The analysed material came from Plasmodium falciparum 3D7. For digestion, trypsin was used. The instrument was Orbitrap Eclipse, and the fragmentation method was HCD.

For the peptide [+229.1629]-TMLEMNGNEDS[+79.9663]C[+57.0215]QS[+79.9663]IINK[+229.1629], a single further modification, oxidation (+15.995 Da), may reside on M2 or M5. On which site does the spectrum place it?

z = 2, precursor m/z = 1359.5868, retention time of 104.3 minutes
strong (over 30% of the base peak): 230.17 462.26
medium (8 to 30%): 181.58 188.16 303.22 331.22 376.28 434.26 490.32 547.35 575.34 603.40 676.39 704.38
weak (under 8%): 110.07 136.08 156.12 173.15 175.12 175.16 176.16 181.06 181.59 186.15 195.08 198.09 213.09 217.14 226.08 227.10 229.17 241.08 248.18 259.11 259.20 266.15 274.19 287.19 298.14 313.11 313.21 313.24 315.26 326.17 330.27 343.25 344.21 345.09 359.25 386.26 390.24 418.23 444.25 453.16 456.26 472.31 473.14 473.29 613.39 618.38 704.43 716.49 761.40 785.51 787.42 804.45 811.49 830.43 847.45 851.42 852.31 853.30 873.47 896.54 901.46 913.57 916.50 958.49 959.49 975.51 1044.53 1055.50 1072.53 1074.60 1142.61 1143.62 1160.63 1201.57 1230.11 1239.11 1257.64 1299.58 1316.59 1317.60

The peptide is [+229.1629]-TMLEM[+15.9949]NGNEDS[+79.9663]C[+57.0215]QS[+79.9663]IINK[+229.1629]; the site is M5. Take b2 at 462.26, b3 at 575.34 and b4 at 704.38: this evidence fits M5 and not M2.

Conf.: 99%
Peaks accounted for: whole tag (230.17), a1 (303.22), b1 (331.22), y1-NH3 (359.25), y1 (376.28), a2 (434.26), b2-H2O (444.25), b2 (462.26), y2-H2O (472.31), y2-NH3 (473.29), y2 (490.32), a3 (547.35), b3 (575.34), y3 (603.40), a4 (676.39), b4 (704.38), y4 (716.49), y5-H3PO4 (785.51), b5-CH4SO (787.42), b5 (851.42), b6-CH4SO (901.46), y6-H3PO4 (913.57), b7-CH4SO (958.49), b7-CH4SO iso1 (959.49), b8-CH4SO (1072.53), b9-CH4SO (1201.57), b10-CH4SO (1316.59)